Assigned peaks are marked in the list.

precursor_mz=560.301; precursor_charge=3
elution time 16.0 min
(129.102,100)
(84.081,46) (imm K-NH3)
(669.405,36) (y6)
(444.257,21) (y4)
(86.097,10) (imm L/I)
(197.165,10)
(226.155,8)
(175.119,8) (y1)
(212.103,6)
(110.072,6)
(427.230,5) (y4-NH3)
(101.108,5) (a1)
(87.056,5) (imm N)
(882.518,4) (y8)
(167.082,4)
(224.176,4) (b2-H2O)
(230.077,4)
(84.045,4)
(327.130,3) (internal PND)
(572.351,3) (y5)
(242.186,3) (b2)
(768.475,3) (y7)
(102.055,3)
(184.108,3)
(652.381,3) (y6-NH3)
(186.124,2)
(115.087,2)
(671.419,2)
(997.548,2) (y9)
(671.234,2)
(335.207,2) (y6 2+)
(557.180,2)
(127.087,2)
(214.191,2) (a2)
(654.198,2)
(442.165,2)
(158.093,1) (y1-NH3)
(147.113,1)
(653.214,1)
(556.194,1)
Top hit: KIPNDNDNVPKPTAR (confidence 99%)
Chemical formula: C71H119N23O24
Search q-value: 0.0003
Stretches of unproven order: K1-I2, P3-N6, P12-A14

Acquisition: Digestion enzyme: trypsin. The spectra were recorded with HCD fragmentation.